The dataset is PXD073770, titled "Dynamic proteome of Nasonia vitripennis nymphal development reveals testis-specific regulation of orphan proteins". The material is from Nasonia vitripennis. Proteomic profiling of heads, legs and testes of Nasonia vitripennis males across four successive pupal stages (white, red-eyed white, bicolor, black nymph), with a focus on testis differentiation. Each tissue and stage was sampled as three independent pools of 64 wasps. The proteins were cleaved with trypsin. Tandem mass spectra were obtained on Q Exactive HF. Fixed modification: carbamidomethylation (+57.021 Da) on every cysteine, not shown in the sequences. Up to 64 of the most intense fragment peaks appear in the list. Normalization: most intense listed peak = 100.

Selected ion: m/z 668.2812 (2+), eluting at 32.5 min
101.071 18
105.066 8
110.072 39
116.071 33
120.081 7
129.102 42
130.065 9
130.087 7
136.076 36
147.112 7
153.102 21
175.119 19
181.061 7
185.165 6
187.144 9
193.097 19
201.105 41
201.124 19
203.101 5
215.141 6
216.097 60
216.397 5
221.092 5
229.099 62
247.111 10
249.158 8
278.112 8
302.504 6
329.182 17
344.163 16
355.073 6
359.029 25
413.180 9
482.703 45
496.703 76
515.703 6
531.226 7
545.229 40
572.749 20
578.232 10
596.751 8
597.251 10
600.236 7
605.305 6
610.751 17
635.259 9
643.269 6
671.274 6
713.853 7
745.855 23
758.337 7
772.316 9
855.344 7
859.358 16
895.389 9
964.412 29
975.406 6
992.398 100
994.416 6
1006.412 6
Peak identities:
ion	m/z
y1 +P	116.071
y2 +M	247.111
y3 +P	344.163
y7	758.337
y8 +H	895.389
b2 +GY	221.092
b3 +G	278.112
b5 +YH	578.232
b6 +G	635.259
b8 +YG	855.344
b9 +H	992.398
b9++	496.703
b10++ +P	545.229
b11++ +M	610.751
y2-H2O	229.099
a2	193.097
a9	964.412
imm. H	110.072
imm. Y	136.076
Best match: GYGYHGYGHPMP, probability 99%
Molecular formula: C62H78N16O16S | Monoisotopic mass: 1334.5502 Da | Share of listed intensity explained: 49% | Bond coverage: 9 of 11 | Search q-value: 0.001 | From protein: Uncharacterized protein (100118531, A0A7M6UVR8) | Location: 187-198 | Organism: Nasonia vitripennis | Neutral mass: 1334.548 Da | Order taken from the database: G1-Y2, Y7-G8